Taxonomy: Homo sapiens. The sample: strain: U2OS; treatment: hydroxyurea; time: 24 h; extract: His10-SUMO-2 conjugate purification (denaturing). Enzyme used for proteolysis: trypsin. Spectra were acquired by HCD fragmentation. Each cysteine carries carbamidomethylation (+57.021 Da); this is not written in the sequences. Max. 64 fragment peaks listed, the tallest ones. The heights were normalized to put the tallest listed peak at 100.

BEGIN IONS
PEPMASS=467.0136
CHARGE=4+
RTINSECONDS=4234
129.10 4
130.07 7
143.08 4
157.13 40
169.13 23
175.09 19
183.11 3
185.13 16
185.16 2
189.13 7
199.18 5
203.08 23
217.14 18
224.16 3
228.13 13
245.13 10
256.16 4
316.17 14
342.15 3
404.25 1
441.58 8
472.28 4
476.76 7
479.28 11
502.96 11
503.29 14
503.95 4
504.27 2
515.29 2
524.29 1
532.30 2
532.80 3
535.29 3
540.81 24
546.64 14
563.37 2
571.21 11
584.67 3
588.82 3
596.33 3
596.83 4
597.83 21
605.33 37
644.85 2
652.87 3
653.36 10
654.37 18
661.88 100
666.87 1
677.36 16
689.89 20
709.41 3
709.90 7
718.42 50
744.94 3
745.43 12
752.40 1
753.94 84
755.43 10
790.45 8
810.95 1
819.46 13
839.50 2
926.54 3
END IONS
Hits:
- [Carbamyl]-ALMAILEHSHRIRFK (prob. 99%)
PTMs: carbamylation on the N-terminus; Monoisotopic mass: 1864.0254 Da; Precursor mass error: -0.1 ppm; Share of listed intensity explained: 75%; Backbone bonds with an ion: 8 of 14
Marked peaks:
| m/z | ion |
|---|---|
| 563.37 | y4 |
| 472.28 | y7²⁺ |
| 540.81 | y8²⁺ |
| 605.33 | y9²⁺ |
| 661.88 | y10²⁺ |
| 441.58 | y10³⁺ |
| 718.42 | y11²⁺ |
| 479.28 | y11³⁺ |
| 753.94 | y12²⁺ |
| 502.96 | y12³⁺ |
| 819.46 | y13²⁺ |
| 546.64 | y13³⁺ |
| 228.13 | b2 |
| 129.10 | y1-H2O |
| 839.50 | y6-NH3 |
| 926.54 | y7-NH3 |
| 532.30 | y8-NH3²⁺ |
| 596.33 | y9-H2O²⁺ |
| 596.83 | y9-NH3²⁺ |
| 652.87 | y10-H2O²⁺ |
| 653.36 | y10-NH3²⁺ |
| 709.41 | y11-H2O²⁺ |
| 709.90 | y11-NH3²⁺ |
| 744.94 | y12-H2O²⁺ |
| 745.43 | y12-NH3²⁺ |
| 810.95 | y13-NH3²⁺ |
| 157.13 | AI-CO internal |
| 175.09 | MA-CO internal |
| 185.13 | AI internal |
| 203.08 | MA internal |
| 217.14 | LM-CO internal |
| 245.13 | LM internal |
| 316.17 | LMA internal |
| 503.29 | y12³⁺ 13C |